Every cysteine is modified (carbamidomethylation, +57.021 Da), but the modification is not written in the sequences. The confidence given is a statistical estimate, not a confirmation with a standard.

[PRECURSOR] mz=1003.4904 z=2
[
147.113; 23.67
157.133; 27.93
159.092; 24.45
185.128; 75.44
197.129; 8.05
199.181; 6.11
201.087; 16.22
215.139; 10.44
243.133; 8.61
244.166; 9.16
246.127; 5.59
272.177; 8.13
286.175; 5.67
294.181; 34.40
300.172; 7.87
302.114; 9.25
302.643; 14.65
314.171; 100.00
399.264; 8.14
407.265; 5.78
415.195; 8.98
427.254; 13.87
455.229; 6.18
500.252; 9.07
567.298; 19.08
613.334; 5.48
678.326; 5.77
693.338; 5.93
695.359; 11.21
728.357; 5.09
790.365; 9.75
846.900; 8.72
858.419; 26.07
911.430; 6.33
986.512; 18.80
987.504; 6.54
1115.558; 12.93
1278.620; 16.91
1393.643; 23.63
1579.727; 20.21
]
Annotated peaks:
147.11  y1 +K
294.18  y2 +F
407.27  y3 +I
567.30  y4 +C
695.36  y5 +Q
858.42  y6 +Y
986.51  y7 +K
1115.56  y8 +E
1278.62  y9 +Y
1393.64  y10 +D
1579.73  y11 +W
790.37  y11(2+)
846.90  y12(2+) +L
911.43  y13(2+) +E
185.13  b2 +IA
314.17  b3 +E
427.25  b4 +L
613.33  b5 +W
728.36  b6 +D
678.33  y5-NH3
157.13  a2
286.18  a3
201.09  int. AE
215.14  int. EL-CO
243.13  int. EL
272.18  int. LW-CO
300.17  int. LW
302.11  int. WD
415.20  int. LWD
500.25  int. AELW
159.09  immonium W
First choice: IAELWDYEKYQCIFK [firm, 99%]
Modified residues: only the fixed ones; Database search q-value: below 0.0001; Taxon: Echinococcus multilocularis; Stretches of unproven order: I1-A2

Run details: The origin of the sample is Echinococcus multilocularis. Protease used: trypsin. Tandem mass spectra were obtained by HCD.